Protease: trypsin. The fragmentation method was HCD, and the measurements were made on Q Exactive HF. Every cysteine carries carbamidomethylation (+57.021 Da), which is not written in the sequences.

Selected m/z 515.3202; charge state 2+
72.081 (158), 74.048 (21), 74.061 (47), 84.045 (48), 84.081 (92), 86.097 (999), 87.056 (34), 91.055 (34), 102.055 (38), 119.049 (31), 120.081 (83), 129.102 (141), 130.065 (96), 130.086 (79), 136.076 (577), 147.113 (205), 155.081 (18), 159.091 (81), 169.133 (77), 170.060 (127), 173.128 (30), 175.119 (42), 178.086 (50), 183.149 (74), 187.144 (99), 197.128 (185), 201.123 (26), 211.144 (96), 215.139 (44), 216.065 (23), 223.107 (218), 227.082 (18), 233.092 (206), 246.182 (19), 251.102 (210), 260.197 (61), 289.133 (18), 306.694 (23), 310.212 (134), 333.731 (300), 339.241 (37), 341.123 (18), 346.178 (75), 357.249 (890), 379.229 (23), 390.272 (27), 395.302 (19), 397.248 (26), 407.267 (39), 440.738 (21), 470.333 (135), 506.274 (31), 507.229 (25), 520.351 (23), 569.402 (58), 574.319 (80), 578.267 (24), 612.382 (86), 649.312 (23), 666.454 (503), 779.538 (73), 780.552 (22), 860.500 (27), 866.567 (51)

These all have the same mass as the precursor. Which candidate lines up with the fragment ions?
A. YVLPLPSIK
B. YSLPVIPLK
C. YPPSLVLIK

Best fit: B
b and y ions with a match: 3 for A, 11 for B and 3 for C.

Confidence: confident
Peak labels: [(86.097, "imm(L/I)"), (357.249, "y3"), (136.076, "imm(Y)"), (666.454, "y6"), (333.731, "y6^2+"), (223.107, "a2"), (251.102, "b2"), (233.092, "b2-H2O"), (147.113, "y1"), (197.128, "int(PV)"), (72.081, "imm(V)"), (129.102, "y1-H2O"), (470.333, "y4"), (310.212, "int(LPV)"), (211.144, "int(LP)"), (84.081, "imm(K-NH3)"), (130.086, "y1-NH3"), (169.133, "int(PV-CO)"), (346.178, "b3-H2O"), (183.149, "int(LP-CO)"), (779.538, "y7"), (260.197, "y2"), (569.402, "y5"), (866.567, "y8"), (407.267, "int(PVIP)"), (339.241, "y3-H2O"), (173.128, "int(SL-CO)"), (390.272, "y7^2+"), (201.123, "int(SL)"), (520.351, "int(PVIPL)")]